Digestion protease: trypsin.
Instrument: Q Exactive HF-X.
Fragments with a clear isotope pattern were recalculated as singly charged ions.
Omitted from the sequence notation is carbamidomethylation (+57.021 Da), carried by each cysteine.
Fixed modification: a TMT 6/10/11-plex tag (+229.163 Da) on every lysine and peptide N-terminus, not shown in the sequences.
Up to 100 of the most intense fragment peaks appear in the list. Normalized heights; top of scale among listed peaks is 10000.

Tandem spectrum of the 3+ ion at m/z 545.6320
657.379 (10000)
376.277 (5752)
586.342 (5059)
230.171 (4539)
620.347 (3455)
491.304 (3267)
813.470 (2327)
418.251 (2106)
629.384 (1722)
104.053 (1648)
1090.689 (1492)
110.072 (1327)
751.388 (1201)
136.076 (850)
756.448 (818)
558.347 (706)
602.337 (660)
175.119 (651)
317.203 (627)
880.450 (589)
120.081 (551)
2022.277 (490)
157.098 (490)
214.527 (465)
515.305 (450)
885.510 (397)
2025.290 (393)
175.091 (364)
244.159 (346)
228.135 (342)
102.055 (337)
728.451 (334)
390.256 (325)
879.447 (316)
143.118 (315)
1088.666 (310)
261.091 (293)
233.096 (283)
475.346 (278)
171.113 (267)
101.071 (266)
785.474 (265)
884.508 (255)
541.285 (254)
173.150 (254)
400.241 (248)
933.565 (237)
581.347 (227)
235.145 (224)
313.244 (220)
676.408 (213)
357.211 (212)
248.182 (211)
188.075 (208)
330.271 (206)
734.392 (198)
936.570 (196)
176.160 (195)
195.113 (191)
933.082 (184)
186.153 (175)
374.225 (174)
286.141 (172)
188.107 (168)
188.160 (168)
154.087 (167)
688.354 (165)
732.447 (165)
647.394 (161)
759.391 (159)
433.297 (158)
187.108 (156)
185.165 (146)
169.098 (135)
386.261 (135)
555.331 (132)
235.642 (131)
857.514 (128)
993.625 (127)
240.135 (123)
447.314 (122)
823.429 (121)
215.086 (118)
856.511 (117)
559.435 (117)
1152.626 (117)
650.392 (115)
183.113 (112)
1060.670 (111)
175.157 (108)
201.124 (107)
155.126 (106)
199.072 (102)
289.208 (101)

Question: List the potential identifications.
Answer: STPAAVGAMEDK (99%)

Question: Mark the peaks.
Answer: y1 at 376.28 | y2 at 491.30 | y3 at 620.35 | y4 at 751.39 | y6 at 879.45 | b1 at 317.20 | b2 at 418.25 | b3 at 515.31 | b4 at 586.34 | b5 at 657.38 | b6 at 756.45 | b7 at 813.47 | b8 at 884.51 | y3-18 at 602.34 | b2-18 at 400.24 | a1 at 289.21 | a2 at 390.26 | a4 at 558.35 | a5 at 629.38 | a6 at 728.45 | a7 at 785.47 | a8 at 856.51 | int. AV-28 at 143.12 | int. VG at 157.10 | int. PA at 169.10 | int. AV at 171.11 | int. AVG at 228.14 | int. ME-28 at 233.10 | int. PAA at 240.14 | int. ME at 261.09 | immonium E at 102.06 | immonium M at 104.05 | tag ion at 230.17 | a8+i at 857.51

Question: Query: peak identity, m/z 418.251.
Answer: mz=418.251; ion=b2; description=the first 2 residues (ST), charge 1+

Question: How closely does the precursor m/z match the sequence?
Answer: Computed m/z 545.6323, giving -0.6 ppm error.

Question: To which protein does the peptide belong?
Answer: Testin (TES, Q9UGI8), residues 214 to 225.